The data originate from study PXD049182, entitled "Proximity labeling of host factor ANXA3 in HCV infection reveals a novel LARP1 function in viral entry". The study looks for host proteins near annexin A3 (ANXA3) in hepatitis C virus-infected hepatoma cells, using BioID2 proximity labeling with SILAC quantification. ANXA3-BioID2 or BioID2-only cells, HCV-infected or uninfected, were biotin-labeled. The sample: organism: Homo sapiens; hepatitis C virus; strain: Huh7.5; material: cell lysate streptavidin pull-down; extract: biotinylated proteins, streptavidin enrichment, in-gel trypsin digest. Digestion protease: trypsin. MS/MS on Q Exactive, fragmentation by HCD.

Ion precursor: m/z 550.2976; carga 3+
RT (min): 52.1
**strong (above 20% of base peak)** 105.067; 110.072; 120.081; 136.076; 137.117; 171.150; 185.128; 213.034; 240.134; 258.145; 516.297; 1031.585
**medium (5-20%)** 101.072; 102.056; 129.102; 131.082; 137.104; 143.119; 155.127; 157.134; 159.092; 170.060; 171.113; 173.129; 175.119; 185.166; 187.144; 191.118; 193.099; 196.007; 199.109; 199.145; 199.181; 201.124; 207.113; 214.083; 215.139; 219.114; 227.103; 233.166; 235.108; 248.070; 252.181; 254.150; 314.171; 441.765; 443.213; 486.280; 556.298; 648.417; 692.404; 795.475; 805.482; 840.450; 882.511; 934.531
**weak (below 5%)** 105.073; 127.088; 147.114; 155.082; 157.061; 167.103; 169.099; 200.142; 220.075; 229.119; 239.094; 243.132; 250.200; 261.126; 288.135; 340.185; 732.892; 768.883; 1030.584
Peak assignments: 185.128 [y1] | 314.171 [y2] | 443.213 [y3] | 556.298 [y4] | 692.404 [y5] | 805.482 [y6] | 934.531 [y7] | 1031.585 [y8] | 516.297 [y8²⁺] | 248.070 [b2] | 220.075 [a2] | 240.134 [internal GSL-H2O] | 258.145 [internal GSL] | 340.185 [internal LPE] | 102.056 [imm. E]
Proposed peptide: SC(cam)GSLLPELK(+8)LEER(+10), very strong, 99%
Calculated monoisotopic mass: 1647.8621 Da
Precursor error: +5.4 ppm
Intensity explained: 30%
Bond coverage: 9 of 13
From protein: Leucine-rich PPR motif-containing protein, mitochondrial (LRPPRC, P42704)
Order taken from the database: S1-C2, G3-L6